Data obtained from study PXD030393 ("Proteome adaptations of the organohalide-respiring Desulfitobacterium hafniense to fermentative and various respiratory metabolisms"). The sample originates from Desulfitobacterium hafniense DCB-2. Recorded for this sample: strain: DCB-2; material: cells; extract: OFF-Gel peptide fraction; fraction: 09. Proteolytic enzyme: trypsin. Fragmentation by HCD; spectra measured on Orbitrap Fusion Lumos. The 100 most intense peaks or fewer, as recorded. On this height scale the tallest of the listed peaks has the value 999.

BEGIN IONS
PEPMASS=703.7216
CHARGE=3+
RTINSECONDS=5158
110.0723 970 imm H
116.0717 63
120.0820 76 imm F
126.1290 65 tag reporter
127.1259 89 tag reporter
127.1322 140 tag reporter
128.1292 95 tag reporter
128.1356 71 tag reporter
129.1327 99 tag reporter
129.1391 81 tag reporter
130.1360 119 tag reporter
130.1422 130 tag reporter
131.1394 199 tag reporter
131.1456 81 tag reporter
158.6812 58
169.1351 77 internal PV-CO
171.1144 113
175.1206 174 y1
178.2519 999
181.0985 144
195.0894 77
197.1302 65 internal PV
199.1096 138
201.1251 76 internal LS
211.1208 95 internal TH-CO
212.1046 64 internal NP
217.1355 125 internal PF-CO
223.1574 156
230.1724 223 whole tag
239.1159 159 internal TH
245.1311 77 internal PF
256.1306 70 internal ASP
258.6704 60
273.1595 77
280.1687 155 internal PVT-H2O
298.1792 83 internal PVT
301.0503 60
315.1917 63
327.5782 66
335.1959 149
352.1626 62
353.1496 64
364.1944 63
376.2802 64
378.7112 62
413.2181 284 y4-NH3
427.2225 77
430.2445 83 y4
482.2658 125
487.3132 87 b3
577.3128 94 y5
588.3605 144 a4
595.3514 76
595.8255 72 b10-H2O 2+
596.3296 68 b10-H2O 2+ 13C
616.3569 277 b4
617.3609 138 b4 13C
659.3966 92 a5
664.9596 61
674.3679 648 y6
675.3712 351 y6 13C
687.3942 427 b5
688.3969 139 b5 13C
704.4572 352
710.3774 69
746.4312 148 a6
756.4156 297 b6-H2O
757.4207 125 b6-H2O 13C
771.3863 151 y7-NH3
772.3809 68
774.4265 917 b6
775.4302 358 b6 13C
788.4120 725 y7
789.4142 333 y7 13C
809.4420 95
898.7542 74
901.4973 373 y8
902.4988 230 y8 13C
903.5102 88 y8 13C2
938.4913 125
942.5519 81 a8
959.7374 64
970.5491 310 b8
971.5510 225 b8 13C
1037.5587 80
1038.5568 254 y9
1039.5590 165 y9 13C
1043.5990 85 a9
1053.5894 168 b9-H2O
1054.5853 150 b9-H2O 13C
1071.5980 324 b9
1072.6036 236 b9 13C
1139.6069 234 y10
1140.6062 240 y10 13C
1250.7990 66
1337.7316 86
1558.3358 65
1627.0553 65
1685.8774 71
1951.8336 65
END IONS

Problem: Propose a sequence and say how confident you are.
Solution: [TMT6plex]-GLSEASPVTHINPFPSAR
How sure: 99%
Other candidates: none found

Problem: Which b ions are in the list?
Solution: b3, b4, b5, b6, b8 and b9.